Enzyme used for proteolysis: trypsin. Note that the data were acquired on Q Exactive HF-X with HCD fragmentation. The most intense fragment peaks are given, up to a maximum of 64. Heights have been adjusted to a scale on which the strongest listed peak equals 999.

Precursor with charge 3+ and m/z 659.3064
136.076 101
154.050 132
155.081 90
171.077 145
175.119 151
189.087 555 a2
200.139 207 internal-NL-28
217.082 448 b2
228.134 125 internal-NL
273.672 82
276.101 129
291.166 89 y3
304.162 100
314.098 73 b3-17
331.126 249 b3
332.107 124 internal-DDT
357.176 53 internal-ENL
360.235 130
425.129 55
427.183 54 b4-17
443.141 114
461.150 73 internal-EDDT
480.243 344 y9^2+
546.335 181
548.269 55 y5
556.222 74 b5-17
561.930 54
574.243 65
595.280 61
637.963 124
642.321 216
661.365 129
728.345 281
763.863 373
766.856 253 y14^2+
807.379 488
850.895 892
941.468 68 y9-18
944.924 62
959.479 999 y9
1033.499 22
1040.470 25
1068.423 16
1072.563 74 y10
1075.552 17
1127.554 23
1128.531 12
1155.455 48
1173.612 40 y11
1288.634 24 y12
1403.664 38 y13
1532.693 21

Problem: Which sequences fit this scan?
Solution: SENLEDDTLPEGKQESGK [confident]

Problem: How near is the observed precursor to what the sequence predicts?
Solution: m/z (calc) = 659.3079; error = -2.2 ppm.

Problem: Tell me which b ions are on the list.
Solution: b2 and b3.

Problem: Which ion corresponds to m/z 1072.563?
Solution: m/z 1072.563 is due to y10, that is, the last 10 residues (LPEGKQESGK), charge 1+.

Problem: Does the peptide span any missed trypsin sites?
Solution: Missed cleavage count: 1; located after K13.